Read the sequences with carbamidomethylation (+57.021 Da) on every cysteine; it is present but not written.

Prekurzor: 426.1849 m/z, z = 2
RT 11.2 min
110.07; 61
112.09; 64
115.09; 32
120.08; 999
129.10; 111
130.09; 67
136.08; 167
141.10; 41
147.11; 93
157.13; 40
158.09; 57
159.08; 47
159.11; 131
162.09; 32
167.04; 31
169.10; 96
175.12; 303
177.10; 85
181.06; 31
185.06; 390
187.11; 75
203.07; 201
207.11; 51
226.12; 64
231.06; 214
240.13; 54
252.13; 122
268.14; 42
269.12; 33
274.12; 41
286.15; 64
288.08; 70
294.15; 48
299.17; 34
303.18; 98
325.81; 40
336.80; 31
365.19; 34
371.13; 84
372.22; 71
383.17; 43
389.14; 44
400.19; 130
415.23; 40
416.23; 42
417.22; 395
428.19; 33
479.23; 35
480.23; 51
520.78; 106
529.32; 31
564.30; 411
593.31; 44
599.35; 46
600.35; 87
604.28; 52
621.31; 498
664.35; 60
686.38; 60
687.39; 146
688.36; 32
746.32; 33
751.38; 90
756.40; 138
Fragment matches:
112.09	R-NH3 immonium
120.08	F immonium
158.09	y1-NH3
175.12	y1
203.07	a2
231.06	b2
286.15	y2-NH3
288.08	b3
303.18	y2
400.19	y3-NH3
417.22	y3
604.28	y5-NH3
621.31	y5
Shortlist:
* DDGFNQR, 99%
PTMs: none; Molecular formula: C34H50N12O14; Precursor mass error: -2.0 ppm; Bonds covered: 5 of 6; Precursor neutral mass: 850.355 Da

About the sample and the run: Digestion protease: trypsin. Acquisition: HCD on Q Exactive.